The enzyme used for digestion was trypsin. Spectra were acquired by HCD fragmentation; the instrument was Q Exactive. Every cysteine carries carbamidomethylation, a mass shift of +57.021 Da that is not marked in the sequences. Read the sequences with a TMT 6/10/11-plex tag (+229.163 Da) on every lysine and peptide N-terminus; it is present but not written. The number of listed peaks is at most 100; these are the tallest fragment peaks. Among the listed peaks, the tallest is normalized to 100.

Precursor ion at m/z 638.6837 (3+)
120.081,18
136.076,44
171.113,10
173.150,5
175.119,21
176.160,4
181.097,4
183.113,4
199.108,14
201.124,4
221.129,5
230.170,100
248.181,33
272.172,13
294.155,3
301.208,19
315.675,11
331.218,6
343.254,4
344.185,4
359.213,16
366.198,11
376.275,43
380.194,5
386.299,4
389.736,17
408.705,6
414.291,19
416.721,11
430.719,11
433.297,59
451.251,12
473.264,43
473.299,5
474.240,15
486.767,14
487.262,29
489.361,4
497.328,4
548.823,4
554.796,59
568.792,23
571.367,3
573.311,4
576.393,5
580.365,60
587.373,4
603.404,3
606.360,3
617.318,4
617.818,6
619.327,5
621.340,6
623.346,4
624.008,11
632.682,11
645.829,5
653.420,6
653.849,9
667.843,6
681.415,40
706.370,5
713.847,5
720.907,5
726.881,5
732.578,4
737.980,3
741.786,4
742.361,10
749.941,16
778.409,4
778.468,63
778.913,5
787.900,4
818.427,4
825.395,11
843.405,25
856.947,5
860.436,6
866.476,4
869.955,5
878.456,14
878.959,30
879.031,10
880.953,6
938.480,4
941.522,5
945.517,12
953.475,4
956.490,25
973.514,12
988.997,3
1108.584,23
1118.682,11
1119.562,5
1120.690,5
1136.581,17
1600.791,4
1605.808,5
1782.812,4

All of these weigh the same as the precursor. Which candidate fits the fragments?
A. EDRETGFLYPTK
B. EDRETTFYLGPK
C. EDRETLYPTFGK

Option C. For the b and y ions, the match counts are 9 for A, 9 for B and 20 for C.

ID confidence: confident
Labelled peaks:
m/z 376.275: y1 +K
m/z 433.297: y2 +G
m/z 580.365: y3 +F
m/z 681.415: y4 +T
m/z 778.468: y5 +P
m/z 389.736: y5^2
m/z 941.522: y6 +Y
m/z 720.907: y10^2
m/z 359.213: b1 +E
m/z 474.240: b2 +D
m/z 315.675: b3^2 +R
m/z 380.194: b4^2 +E
m/z 860.436: b5 +T
m/z 430.719: b5^2
m/z 973.514: b6 +L
m/z 487.262: b6^2
m/z 1136.581: b7 +Y
m/z 568.792: b7^2
m/z 617.318: b8^2 +P
m/z 667.843: b9^2 +T
m/z 742.361: b4-NH3
m/z 843.405: b5-NH3
m/z 956.490: b6-NH3
m/z 1119.562: b7-NH3
m/z 331.218: a1
m/z 945.517: a6
m/z 1108.584: a7
m/z 632.682: precursor-H2O^3
m/z 171.113: int(PT-CO)
m/z 181.097: int(PT-H2O)
m/z 199.108: int(PT)
m/z 120.081: immonium F
m/z 136.076: immonium Y
m/z 230.170: cleaved tag
m/z 617.818: b8^2+i